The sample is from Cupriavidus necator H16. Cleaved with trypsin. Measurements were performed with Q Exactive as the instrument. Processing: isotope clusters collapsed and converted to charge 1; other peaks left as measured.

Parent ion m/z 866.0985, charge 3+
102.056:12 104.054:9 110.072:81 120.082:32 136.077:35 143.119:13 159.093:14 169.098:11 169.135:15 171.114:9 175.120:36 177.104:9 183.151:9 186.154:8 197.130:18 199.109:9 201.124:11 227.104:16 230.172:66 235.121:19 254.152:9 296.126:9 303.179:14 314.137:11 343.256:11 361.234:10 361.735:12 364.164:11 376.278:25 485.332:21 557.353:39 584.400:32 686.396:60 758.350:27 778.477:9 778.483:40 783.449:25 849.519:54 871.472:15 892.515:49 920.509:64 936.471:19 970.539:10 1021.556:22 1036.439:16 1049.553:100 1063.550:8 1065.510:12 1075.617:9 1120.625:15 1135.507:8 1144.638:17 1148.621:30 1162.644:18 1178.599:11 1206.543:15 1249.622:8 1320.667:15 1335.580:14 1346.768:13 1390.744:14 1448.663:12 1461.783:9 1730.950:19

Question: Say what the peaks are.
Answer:
imm. E	102.06
imm. H	110.07
imm. Y	136.08
internal AV-28	143.12
internal AV	171.11
y1	175.12
internal EP-28	199.11
internal EP	227.10
cleaved tag	230.17
internal PH	235.12
y2	303.18
b1	343.26
internal EPH	364.16
b3	557.35
b4	686.40
y5	758.35
b5	783.45
a6	892.52
b6	920.51
a7	1021.56
y7	1036.44
b7	1049.55
a8	1120.63
y8	1135.51
b8	1148.62
y9	1206.54
y10	1335.58
b10	1390.74
y11	1448.66
b11	1461.78

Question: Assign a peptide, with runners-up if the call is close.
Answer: [+229.1629]-IVDEPHEVLEAVYDYYEQR
How sure: confident
Next best: none close

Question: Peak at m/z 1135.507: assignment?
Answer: For m/z 1135.507, the assignment is y8: the last 8 residues (VYDYYEQR), charge 1+.

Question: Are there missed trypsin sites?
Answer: None present.

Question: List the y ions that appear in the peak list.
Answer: y1, y2, y5, y7, y8, y9, y10 and y11.